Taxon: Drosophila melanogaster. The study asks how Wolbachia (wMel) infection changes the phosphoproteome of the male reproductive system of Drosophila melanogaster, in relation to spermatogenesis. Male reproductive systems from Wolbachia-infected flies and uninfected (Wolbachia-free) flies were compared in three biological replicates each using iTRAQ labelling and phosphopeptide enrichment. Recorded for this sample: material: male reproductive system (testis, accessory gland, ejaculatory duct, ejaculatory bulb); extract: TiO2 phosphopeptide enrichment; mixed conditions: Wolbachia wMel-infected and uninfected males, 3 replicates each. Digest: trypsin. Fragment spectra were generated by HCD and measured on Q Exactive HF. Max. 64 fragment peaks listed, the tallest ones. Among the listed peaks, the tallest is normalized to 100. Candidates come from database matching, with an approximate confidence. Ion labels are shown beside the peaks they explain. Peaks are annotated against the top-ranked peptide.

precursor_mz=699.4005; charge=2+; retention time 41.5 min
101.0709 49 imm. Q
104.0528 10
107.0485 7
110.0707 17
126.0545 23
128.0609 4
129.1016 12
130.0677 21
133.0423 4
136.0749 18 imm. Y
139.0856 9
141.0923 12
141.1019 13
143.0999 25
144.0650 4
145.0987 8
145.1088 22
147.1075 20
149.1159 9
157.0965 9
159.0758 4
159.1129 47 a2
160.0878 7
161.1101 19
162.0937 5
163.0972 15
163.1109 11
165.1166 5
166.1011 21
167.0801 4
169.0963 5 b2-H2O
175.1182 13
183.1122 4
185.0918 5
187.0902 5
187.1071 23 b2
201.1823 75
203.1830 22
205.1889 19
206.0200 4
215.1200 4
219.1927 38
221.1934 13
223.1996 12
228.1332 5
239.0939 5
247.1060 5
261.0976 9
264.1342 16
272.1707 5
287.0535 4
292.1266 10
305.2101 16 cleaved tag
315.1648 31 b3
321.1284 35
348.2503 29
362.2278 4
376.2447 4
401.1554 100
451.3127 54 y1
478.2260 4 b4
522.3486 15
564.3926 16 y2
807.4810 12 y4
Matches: {"SVQYLNEIK(+304.21)": "almost certain"}
Elemental formula: C56[13C]7H104N15[15N]O19; Monoisotopic mass: 1396.7869 Da; Precursor mass error: -0.3 ppm; Intensity explained: 26%; Backbone bonds with an ion: 6 of 8; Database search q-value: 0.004; Protein: Eukaryotic translation elongation factor 2 (eEF2, P13060); Protein positions: 654-662; Measured neutral mass: 1396.786 Da; Order not shown by the fragments: S1-V2, N6-E7